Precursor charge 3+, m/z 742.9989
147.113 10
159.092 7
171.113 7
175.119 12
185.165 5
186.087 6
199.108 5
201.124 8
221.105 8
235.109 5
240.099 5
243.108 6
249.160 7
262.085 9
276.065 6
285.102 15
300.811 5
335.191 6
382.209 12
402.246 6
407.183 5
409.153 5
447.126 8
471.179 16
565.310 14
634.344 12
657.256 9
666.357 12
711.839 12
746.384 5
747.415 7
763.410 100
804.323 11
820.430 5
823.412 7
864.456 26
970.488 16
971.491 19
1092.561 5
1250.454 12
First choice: M[+15.9949]HWWFGGGC[+57.0215]DLTPTYLNR
Estimated probability: 99%
Mods: oxidation on M1 and carbamidomethylation on C9
Formula: C101H139N27O27S2
Calculated monoisotopic mass: 2225.9775 Da
Precursor mass error: -1.2 ppm
Intensity explained: 64%
Bonds covered: 12 of 17
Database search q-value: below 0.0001
Taxon: Rattus norvegicus
Measured neutral mass: 2225.975 Da
Order taken from the database: M1-H2, G6-C9, L16-N17
Fragment annotation: 159.092 imm W, 171.113 int(TP-28), 175.119 y1, 199.108 int(TP), 221.105 b2-64, 276.065 int(C[+57.0215]D), 285.102 b2, 382.209 y6(2+), 402.246 y3, 407.183 b3-64, 471.179 b3, 565.310 y4, 657.256 b4, 666.357 y5, 746.384 y6-17, 763.410 y6, 804.323 b5, 864.456 y7, 1092.561 y9, 1250.454 b10

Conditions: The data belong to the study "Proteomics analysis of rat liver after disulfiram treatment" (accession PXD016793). Sample organism: Rattus norvegicus. The sample: strain: Sprague-Dawley; material: liver; treatment: disulfiram; dose: 100 mg/kg body weight; medium: standard diet; time: 12 weeks. Peptides were generated by digestion with trypsin. Setup: Q Exactive, HCD.